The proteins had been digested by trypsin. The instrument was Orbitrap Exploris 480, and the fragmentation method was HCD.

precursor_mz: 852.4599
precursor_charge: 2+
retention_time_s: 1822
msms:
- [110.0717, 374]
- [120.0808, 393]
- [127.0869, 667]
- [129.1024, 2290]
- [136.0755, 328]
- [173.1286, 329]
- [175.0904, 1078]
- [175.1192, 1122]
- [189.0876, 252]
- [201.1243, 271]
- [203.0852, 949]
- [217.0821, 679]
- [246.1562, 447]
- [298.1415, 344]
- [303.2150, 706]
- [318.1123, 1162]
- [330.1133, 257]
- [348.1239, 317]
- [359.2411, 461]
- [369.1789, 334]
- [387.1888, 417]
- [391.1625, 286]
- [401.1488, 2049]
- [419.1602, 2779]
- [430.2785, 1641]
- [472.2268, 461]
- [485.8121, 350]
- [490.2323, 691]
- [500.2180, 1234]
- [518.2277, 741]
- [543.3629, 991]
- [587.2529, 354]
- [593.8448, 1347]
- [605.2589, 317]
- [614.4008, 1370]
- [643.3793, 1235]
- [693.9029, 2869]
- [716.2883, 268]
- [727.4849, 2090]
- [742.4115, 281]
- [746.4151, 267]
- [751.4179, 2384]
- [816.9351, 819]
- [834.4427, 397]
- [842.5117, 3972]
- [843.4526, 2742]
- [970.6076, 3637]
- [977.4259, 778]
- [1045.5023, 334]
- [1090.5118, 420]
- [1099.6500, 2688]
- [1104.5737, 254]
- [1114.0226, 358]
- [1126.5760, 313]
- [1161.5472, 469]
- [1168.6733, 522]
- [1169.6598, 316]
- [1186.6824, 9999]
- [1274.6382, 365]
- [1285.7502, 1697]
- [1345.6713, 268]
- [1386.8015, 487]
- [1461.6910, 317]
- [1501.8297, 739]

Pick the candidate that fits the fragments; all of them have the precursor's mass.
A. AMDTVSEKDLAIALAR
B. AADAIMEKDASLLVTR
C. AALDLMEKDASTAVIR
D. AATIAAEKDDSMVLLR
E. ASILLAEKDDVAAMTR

Answer: A
Per candidate, the matched b and y ions number 30 for A, 2 for B, 2 for C, 2 for D and 2 for E.

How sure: secure, 99%
Marked peaks: 175.1192: y1 | 246.1562: y2 | 359.2411: y3 | 430.2785: y4 | 543.3629: y5 | 614.4008: y6 | 727.4849: y7 | 842.5117: y8 | 970.6076: y9 | 485.8121: y9++ | 1099.6500: y10 | 1186.6824: y11 | 593.8448: y11++ | 1285.7502: y12 | 643.3793: y12++ | 1386.8015: y13 | 693.9029: y13++ | 1501.8297: y14 | 751.4179: y14++ | 816.9351: y15++ | 203.0852: b2 | 318.1123: b3 | 419.1602: b4 | 518.2277: b5 | 605.2589: b6 | 977.4259: b9 | 1090.5118: b10 | 1161.5472: b11 | 1274.6382: b12 | 1345.6713: b13 | 1168.6733: y11-H2O | 1169.6598: y11-NH3 | 742.4115: y14-H2O++ | 401.1488: b4-H2O | 500.2180: b5-H2O | 587.2529: b6-H2O | 716.2883: b7-H2O | 175.0904: a2 | 391.1625: a4 | 490.2323: a5 | 843.4526: precursor-H2O++ | 173.1286: int(TV-CO) | 189.0876: int(DT-CO) | 201.1243: int(TV) | 217.0821: int(DT) | 330.1133: int(MDT-H2O) | 348.1239: int(MDT)